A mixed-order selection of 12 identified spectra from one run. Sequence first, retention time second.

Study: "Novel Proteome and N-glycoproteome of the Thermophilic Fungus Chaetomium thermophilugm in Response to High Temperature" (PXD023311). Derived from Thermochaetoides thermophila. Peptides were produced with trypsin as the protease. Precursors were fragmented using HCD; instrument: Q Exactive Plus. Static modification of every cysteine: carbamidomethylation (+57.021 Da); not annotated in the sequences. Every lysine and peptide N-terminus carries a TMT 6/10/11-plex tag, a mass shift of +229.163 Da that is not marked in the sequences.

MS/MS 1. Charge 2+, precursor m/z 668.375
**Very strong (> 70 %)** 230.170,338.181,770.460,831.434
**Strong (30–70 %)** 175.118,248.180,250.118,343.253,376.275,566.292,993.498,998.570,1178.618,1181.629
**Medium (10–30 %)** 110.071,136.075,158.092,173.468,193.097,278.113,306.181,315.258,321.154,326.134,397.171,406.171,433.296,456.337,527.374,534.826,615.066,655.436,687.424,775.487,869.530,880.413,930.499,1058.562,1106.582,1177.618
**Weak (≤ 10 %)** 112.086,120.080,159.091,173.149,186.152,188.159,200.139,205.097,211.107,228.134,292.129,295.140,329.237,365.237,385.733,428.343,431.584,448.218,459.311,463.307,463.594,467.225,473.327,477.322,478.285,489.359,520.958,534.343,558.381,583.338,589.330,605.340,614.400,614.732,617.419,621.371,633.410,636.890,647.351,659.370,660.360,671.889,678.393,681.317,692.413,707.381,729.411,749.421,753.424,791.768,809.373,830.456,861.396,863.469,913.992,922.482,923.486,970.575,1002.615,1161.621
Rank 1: LLAQDVEYR
Certainty: confident, 99%
Peak annotations:
112.086 immonium R-17
136.075 immonium Y
158.092 y1-17
175.118 y1
230.170 whole tag
315.258 a1
321.154 y2-17
338.181 y2
343.253 b1
428.343 a2
456.337 b2
467.225 y3
527.374 b3
566.292 y4
655.436 b4
659.370 prec-18^2
681.317 y5
770.460 b5
809.373 y6
869.530 b6
880.413 y7
970.575 a7
993.498 y8
998.570 b7
RT: 21.3 min

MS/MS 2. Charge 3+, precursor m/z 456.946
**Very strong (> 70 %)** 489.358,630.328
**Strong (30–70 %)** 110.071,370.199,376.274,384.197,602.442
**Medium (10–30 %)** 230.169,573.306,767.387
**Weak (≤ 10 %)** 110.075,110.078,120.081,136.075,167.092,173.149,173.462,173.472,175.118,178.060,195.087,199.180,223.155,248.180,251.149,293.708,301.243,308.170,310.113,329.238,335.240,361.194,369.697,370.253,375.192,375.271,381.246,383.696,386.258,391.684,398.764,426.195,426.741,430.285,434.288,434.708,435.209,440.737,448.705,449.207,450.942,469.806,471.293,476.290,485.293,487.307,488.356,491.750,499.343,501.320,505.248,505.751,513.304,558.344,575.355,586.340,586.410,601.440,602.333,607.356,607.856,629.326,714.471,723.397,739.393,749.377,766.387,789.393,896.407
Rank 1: VEDGHILK
Certainty: confident, 99%
Peak annotations:
110.071 immonium H
167.092 int. GH-28
195.087 int. GH
223.155 int. HI-28
230.169 whole tag
251.149 int. HI
301.243 a1
308.170 int. GHI
310.113 int. DGH
329.238 b1
370.253 y4^2
375.192 b5-18^2
376.274 y1
384.197 b5^2
398.764 y5^2
430.285 a2
440.737 b6^2
450.942 prec-18^3
489.358 y2
573.306 b3
602.333 a4
602.442 y3
630.328 b4
739.393 a5
749.377 b5-18
767.387 b5
RT: 15.6 min

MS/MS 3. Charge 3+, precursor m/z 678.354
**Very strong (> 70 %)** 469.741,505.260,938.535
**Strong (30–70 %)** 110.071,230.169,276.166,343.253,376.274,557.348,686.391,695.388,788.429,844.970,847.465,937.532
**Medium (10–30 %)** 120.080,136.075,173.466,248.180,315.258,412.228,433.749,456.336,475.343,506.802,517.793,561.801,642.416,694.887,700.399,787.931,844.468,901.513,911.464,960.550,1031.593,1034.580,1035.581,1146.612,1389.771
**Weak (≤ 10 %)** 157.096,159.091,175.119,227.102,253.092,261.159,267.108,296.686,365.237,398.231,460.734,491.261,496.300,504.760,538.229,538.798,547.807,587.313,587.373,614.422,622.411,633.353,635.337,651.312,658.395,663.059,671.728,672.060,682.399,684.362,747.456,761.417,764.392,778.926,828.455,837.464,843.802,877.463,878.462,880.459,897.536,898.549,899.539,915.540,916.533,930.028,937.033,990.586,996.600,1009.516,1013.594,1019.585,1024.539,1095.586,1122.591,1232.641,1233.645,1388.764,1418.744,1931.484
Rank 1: LVDEHDAIFLLM(ox)DTR
Certainty: confident, 99%
Peak annotations:
110.071 immonium H
120.080 immonium F
175.119 y1
230.169 whole tag
276.166 y2
315.258 a1
343.253 b1
412.228 b5^2
460.734 b6-18^2
469.741 b6^2
505.260 b7^2
538.229 y4
557.348 b3
561.801 b8^2
587.313 y5-64
635.337 b9^2
651.312 y5
658.395 a4
686.391 b4
700.399 y6-64
764.392 y6
847.465 y7-64
911.464 y7
960.550 y8-64
1009.516 b7
1024.539 y8
1095.586 y9
1122.591 b8
1146.612 y10-64
RT: 29.8 min

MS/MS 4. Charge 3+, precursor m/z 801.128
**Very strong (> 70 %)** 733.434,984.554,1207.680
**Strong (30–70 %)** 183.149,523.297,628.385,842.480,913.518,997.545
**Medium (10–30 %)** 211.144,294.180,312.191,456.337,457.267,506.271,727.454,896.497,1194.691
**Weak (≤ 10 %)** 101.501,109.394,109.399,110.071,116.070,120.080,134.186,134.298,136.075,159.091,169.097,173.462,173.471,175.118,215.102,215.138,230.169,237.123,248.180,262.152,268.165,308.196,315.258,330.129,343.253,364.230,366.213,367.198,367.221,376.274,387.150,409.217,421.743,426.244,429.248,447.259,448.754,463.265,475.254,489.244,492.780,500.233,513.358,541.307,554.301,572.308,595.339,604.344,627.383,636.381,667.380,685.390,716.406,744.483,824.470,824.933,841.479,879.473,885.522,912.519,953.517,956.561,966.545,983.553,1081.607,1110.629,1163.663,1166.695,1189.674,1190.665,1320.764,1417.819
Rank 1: LIGDVDAAPIPLTYPIPPGPR
Certainty: confident, 99%
Peak annotations:
136.075 immonium Y
169.097 int. AP
175.118 y1
183.149 int. PI-28
211.144 int. PI
215.102 int. DV
215.138 int. LT
230.169 whole tag
262.152 y5^2
294.180 int. PLT-18
308.196 int. PIP
312.191 int. PLT
315.258 a1
330.129 int. DVD
343.253 b1
367.221 y7^2
387.150 int. GDVD
409.217 y4-17
426.244 y4
448.754 y8^2
456.337 b2
475.254 int. PLTY
506.271 y5-17
513.358 b3
523.297 y5
572.308 int. PLTYP
595.339 y11-18^2
604.344 y11^2
628.385 b4
636.381 y6
685.390 int. PIPLTY
716.406 y7-17
727.454 b5
733.434 y7
824.470 b6-18
842.480 b6
879.473 y8-17
885.522 a7
896.497 y8
913.518 b7
956.561 a8
966.545 b8-18
984.554 b8
997.545 y9
1081.607 b9
1110.629 y10
1166.695 a10
1189.674 y11-18
1194.691 b10
1207.680 y11
1320.764 y12
1417.819 y13
RT: 32.9 min

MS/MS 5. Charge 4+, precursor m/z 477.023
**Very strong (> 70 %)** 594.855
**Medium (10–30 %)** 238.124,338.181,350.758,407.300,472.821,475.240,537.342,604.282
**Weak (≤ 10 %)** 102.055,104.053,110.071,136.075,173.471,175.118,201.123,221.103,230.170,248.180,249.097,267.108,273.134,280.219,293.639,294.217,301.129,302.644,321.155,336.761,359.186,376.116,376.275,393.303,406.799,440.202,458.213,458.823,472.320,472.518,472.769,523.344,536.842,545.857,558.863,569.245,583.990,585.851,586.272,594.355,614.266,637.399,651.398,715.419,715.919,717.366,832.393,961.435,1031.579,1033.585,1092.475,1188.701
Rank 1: KLIMEDIEHYR
Certainty: confident, 99%
Peak annotations:
102.055 immonium E
104.053 immonium M
110.071 immonium H
136.075 immonium Y
175.118 y1
230.170 whole tag
238.124 y3^2
249.097 int. EH-18
267.108 int. EH
273.134 int. HY-28
293.639 y4-18^2
294.217 b1^2
301.129 int. HY
302.644 y4^2
338.181 y2
350.758 b2^2
359.186 y5^2
376.116 int. MED
407.300 b3^2
458.213 y3-17
472.518 prec-18^4
472.769 prec-17^4
472.821 b4^2
475.240 y3
537.342 b5^2
585.851 b6-18^2
586.272 y4-18
594.855 b6^2
604.282 y4
651.398 b7^2
715.919 b8^2
717.366 y5
832.393 y6
961.435 y7
1092.475 y8
1188.701 b6
RT: 22.5 min

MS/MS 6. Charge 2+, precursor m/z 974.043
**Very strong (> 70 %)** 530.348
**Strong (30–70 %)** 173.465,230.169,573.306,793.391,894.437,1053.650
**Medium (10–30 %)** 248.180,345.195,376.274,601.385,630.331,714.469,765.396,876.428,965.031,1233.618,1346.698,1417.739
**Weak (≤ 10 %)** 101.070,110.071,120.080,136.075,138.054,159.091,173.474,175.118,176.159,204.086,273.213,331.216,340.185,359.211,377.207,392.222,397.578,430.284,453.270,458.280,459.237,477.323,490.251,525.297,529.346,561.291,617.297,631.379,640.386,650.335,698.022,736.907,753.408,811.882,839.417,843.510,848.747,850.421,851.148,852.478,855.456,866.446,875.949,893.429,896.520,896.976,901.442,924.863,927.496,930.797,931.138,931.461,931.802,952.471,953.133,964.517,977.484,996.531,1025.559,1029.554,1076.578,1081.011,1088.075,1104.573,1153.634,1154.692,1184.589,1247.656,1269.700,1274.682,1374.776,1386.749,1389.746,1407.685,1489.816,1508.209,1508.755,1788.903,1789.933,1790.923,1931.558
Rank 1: DIDGYTPLELAPGK
Certainty: confident, 99%
Peak annotations:
136.075 immonium Y
230.169 whole tag
340.185 int. PLE
345.195 b1
376.274 y1
430.284 a2
453.270 int. PLEL
458.280 b2
530.348 y3
573.306 b3
601.385 y4
630.331 b4
714.469 y5
765.396 a5
793.391 b5
843.510 y6
866.446 a6
876.428 b6-18
894.437 b6
965.031 prec-18^2
1053.650 y8
1076.578 a8
1104.573 b8
1154.692 y9
1233.618 b9
1346.698 b10
1374.776 y11
1389.746 a11
1417.739 b11
1489.816 y12
RT: 27.7 min

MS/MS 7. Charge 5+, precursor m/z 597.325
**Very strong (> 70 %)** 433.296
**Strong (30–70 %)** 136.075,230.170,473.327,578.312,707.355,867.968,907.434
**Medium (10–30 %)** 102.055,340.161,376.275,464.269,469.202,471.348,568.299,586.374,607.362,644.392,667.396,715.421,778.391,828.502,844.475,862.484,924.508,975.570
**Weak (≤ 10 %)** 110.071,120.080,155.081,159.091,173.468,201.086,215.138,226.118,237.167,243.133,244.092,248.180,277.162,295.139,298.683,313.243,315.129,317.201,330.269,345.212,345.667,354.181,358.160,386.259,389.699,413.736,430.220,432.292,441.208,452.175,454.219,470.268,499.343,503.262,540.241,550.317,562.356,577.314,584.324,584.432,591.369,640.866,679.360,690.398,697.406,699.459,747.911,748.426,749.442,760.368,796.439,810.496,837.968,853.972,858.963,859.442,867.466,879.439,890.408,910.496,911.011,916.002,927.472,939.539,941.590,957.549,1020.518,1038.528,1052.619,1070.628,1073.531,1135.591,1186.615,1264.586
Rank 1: SFNEAELEDLKLPGANEAYGK
Certainty: confident, 99%
Peak annotations:
102.055 immonium E
120.080 immonium F
136.075 immonium Y
155.081 int. PG
201.086 int. EA
215.138 int. EL-28
226.118 int. PGA
230.170 whole tag
243.133 int. EL
244.092 int. NE
298.683 y3^2
315.129 int. NEA
317.201 b1
340.161 int. PGAN
358.160 int. LED
376.275 y1
433.296 y2
464.269 b2
469.202 int. PGANE
471.348 int. LK
540.241 int. PGANEA
550.317 a3
568.299 y9^2
578.312 b3
584.432 int. LKL
586.374 int. DLK
667.396 y4
679.360 a4
699.459 int. DLKL
707.355 b4
715.421 int. EDLK
778.391 b5
796.439 y5
858.963 b11-18^2
867.968 b11^2
879.439 a6
890.408 b6-17
907.434 b6
916.002 b12-17^2
924.508 b12^2
1020.518 b7
1135.591 y9
1264.586 b9
Likely interfering peptide: FLTPSSLVAGNPK/3 at m/z 597.02, with y2 473.327, b3 591.369, y4 644.392, b6 862.484, b7 975.570
RT: 28.1 min

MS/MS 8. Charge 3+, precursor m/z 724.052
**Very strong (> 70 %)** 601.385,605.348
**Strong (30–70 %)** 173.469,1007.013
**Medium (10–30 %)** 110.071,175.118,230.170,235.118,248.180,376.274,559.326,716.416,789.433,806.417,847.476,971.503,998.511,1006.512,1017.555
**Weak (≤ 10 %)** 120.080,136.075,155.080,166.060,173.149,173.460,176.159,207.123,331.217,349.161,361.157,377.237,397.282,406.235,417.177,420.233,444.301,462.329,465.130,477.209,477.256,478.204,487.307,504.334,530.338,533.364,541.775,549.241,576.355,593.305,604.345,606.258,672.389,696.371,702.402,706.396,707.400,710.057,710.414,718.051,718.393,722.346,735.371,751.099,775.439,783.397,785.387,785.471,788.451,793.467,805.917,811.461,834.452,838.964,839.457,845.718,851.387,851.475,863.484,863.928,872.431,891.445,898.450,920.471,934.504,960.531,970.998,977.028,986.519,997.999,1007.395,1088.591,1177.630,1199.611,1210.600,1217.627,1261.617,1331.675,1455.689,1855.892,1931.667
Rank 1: FIDPHNEAGPFDPQK
Certainty: probable, 90%
Peak annotations:
110.071 immonium H
120.080 immonium F
230.170 whole tag
349.161 int. PHN
376.274 y1
377.237 b1
417.177 int. GPFD
420.233 b5^2
462.329 a2
477.256 b6^2
478.204 int. PHNE
487.307 y2-17
504.334 y2
541.775 b7^2
549.241 int. PHNEA
601.385 y3
605.348 b3
606.258 int. PHNEAG
702.402 b4
716.416 y4
718.051 prec-18^3
783.397 y12^2
811.461 a5
839.457 b5
863.484 y5
960.531 y6
1017.555 y7
1088.591 y8
1199.611 y9-18
1210.600 b9
1217.627 y9
1331.675 y10
RT: 22.7 min

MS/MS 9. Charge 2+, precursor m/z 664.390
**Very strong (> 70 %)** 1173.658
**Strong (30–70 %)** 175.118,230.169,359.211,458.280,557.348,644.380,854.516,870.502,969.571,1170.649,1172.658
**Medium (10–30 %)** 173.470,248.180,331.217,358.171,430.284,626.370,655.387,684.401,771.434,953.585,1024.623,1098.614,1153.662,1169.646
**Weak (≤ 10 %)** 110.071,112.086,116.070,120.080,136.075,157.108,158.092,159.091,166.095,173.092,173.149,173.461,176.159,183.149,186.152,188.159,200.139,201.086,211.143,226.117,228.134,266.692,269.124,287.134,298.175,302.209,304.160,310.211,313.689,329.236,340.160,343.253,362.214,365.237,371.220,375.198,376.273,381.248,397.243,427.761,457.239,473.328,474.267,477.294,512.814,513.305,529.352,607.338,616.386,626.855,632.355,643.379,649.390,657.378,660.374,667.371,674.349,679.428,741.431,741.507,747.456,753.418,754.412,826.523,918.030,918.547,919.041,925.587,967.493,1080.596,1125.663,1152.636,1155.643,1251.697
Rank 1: EVVSPLVAER
Certainty: confident, 99%
Peak annotations:
112.086 immonium R-17
157.108 y1-18
158.092 y1-17
173.092 int. AE-28
175.118 y1
183.149 int. PL-28
201.086 int. AE
211.143 int. PL
230.169 whole tag
287.134 y2-17
298.175 int. SPL
304.160 y2
310.211 int. PLV
331.217 a1
358.171 y3-17
359.211 b1
375.198 y3
381.248 int. PLVA
397.243 int. VSPL
430.284 a2
457.239 y4-17
458.280 b2
474.267 y4
529.352 a3
557.348 b3
616.386 a4
626.370 b4-18
644.380 b4
655.387 prec-18^2
667.371 y6-17
684.401 y6
741.431 b5
753.418 y7-18
754.412 y7-17
771.434 y7
826.523 a6
854.516 b6
870.502 y8
925.587 a7
953.585 b7
969.571 y9
1024.623 b8
1125.663 a9
1153.662 b9
RT: 19.1 min

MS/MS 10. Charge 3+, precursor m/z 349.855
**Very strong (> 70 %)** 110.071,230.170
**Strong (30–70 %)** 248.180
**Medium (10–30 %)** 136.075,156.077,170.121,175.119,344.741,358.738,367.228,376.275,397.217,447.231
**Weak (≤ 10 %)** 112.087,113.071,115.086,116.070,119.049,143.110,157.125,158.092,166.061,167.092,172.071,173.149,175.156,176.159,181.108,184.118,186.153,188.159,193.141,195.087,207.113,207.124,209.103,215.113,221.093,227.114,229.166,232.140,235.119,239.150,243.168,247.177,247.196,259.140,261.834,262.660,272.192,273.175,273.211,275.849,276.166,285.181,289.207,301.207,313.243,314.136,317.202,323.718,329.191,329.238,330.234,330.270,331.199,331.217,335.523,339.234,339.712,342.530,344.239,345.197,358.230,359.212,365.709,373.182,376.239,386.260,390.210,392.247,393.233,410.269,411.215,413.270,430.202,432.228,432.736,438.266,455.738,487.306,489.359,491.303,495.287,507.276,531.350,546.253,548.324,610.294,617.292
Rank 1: HAYGNTR
Certainty: confident, 98%
Peak annotations:
110.071 immonium H
112.087 immonium R-17
136.075 immonium Y
158.092 y1-17
175.119 y1
184.118 b1^2
215.113 y4-18^2
230.170 whole tag
259.140 y2-17
276.166 y2
339.234 a1
367.228 b1
373.182 y3-17
390.210 y3
410.269 a2
430.202 y4-17
438.266 b2
447.231 y4
610.294 y5
RT: 6.1 min

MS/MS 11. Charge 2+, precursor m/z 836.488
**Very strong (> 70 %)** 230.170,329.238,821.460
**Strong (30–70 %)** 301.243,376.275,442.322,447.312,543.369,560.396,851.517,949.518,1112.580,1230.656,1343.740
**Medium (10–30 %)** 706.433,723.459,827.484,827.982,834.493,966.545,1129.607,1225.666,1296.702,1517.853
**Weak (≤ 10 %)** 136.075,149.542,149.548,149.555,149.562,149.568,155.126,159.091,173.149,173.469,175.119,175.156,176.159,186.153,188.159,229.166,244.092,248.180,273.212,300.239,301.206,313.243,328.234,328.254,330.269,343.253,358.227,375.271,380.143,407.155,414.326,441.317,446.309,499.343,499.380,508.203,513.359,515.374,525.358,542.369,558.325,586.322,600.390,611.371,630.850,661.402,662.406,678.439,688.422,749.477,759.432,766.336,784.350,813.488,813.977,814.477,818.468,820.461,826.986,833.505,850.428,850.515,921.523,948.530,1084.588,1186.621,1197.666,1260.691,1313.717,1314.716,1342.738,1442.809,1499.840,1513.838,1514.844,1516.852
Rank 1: VLTYDQYLAK
Certainty: confident, 99%
Peak annotations:
136.075 immonium Y
230.170 whole tag
244.092 int. DQ
301.243 a1
329.238 b1
376.275 y1
380.143 int. TYD
407.155 int. YDQ
414.326 a2
442.322 b2
447.312 y2
508.203 int. TYDQ
515.374 a3
525.358 b3-18
543.369 b3
560.396 y3
678.439 a4
688.422 b4-18
706.433 b4
723.459 y4
821.460 b5
827.484 prec-18^2
827.982 prec-17^2
834.493 y5-17
851.517 y5
921.523 a6
948.530 y6-18
949.518 b6
966.545 y6
1084.588 a7
1112.580 b7
1129.607 y7
1197.666 a8
1225.666 b8
1230.656 y8
1296.702 b9
1343.740 y9
RT: 26.5 min

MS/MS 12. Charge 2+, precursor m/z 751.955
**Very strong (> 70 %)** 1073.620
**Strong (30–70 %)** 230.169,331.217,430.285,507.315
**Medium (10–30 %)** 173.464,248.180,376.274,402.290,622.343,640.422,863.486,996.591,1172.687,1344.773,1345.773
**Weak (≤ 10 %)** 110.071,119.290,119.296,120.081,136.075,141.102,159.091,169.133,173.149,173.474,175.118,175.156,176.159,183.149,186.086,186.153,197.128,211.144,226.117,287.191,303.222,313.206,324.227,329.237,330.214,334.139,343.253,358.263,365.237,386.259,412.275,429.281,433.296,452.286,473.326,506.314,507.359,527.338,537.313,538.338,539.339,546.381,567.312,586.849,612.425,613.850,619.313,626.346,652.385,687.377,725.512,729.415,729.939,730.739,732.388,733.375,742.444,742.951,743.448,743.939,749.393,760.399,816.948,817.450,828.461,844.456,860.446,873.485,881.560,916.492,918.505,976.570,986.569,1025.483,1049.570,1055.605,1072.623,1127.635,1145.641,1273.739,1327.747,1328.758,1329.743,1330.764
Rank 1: TVPLIQDMK
Certainty: confident, 99%
Peak annotations:
169.133 int. VP-28
183.149 int. PL-28
197.128 int. VP
211.144 int. PL
230.169 whole tag
303.222 a1
324.227 int. PLI
331.217 b1
358.263 y1-18
376.274 y1
402.290 a2
412.275 b2-18
430.285 b2
452.286 int. PLIQ
507.315 y2
527.338 b3
537.313 y7^2
567.312 int. PLIQD
586.849 y8^2
612.425 a4
622.343 y3
640.422 b4
732.388 y4-18
733.375 y4-17
742.951 prec-18^2
743.448 prec-18^2 iso1
863.486 y5
881.560 b6
976.570 y6
996.591 b7
1055.605 y7-18
1073.620 y7
1127.635 b8
1172.687 y8
RT: 25.6 min